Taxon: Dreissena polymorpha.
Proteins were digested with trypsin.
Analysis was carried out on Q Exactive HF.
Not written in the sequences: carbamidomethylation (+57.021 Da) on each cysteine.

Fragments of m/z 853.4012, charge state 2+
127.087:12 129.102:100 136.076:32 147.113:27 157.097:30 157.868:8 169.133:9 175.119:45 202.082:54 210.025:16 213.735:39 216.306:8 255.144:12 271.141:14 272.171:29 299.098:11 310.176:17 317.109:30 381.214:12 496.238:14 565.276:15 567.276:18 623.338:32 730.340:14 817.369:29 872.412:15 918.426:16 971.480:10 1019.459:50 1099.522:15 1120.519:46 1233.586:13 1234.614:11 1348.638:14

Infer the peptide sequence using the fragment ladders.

The precursor's neutral mass is 1704.788 Da, given m/z 853.4012 and charge 2+.

Take water plus a proton (19.018) as the start and read the y series from the C-terminus:
y1 147.113: +128.095 = K
y2 310.176: +163.063 = Y
y3 381.214: +71.038 = A
y4 496.238: +115.024 = D
y5 567.276: +71.038 = A
y6 730.340: +163.064 = Y
y7 817.369: +87.029 = S
y8 918.426: +101.057 = T
y9 1019.459: +101.033 = T
y10 1120.519: +101.060 = T
y11 1233.586: +113.067 = L/I
Delta (MH+ - last y): 472.21 = a gap (residues unknown)

The b-ion series, read from the N-terminus, with a start of 1.007 (one proton):
b(n) 157.097: +156.090 = a gap that may be R, or G + V (this step gives no order)
b(n) 271.141: +114.044 = N

The complement of y 1233.586 lies 202.08 from b 271.141: a gap that may be A + M, or D + S, or T + T (this step gives no order)

These steps get as far as [156.090 Da]N[202.08 Da]LTTTSYADAYK, leaving the gaps open. L stands for leucine or isoleucine, which have the same mass.

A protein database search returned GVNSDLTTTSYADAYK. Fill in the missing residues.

GV accounts for the 156.090 gap (calc. 156.090).
SD accounts for the 202.08 gap (calc. 202.059).
Total: 1704.784 Da calculated, 1704.788 Da from the precursor.

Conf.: 99%
Peak identities: 129.102 = a2, 202.082 = internal-NS, 1019.459 = y9, 1120.519 = y10, 136.076 = Imm-Y, 317.109 = internal-NSD, 157.097 = b2, 817.369 = y7, 147.113 = y1, 567.276 = y5, 310.176 = y2, 918.426 = y8, 872.412 = b9-17, 730.340 = y6, 496.238 = y4, 271.141 = b3, 1348.638 = y12, 1233.586 = y11, 381.214 = y3, 299.098 = internal-NSD-18